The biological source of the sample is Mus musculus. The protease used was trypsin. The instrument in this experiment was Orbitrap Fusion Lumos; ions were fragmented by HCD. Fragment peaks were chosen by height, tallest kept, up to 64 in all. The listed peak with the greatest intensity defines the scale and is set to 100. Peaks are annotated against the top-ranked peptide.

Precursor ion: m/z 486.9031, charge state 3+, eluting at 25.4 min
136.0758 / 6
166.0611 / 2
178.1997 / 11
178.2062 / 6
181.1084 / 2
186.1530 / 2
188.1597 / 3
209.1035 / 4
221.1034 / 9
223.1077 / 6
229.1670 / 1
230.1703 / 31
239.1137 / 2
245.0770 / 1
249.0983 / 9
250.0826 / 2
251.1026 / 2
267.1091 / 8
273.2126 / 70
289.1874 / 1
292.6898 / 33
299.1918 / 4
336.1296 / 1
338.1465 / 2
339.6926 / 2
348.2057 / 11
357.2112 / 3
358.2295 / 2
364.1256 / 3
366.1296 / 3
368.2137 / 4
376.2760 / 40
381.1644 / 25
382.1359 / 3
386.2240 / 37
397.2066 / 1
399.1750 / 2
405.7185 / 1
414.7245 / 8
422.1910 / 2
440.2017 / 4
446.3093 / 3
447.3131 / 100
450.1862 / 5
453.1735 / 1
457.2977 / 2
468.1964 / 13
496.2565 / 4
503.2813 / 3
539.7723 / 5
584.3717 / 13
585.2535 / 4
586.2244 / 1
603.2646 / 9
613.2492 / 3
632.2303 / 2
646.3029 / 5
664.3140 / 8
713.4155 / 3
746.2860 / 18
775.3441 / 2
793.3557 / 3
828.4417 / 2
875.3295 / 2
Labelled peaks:
136.0758,immonium Y
181.1084,int. HA-CO
209.1035,int. HA
223.1077,int. SY-CO
230.1703,intact tag
239.1137,int. EH-CO
245.0770,int. DE
249.0983,int. EH-H2O
251.1026,int. SY
267.1091,int. EH
292.6898,y3^2
338.1465,int. EHA
348.2057,y4-H2O^2
357.2112,y4^2
364.1256,int. DEH-H2O
366.1296,int. SYD
376.2760,y1
381.1644,b1
382.1359,int. DEH
405.7185,y5-H2O^2
414.7245,y5^2
440.2017,a2
447.3131,y2
450.1862,b2-H2O
453.1735,int. DEHA
468.1964,b2
496.2565,y6^2
539.7723,y7^2
584.3717,y3
603.2646,a3
613.2492,b3-H2O
713.4155,y4
746.2860,b4
828.4417,y5
875.3295,b5
Top hit: [TMT6plex]-C[Trioxidation]SYDEHAK[TMT6plex], probability 90%
Chemical formula: C55[13C]8H97N13[15N]2O22S
Intensity explained: 66%
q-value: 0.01
Protein: Albumin (Alb, P07724)
Taxon: Mus musculus
Measured neutral mass: 1457.687 Da
Order not shown by the fragments: none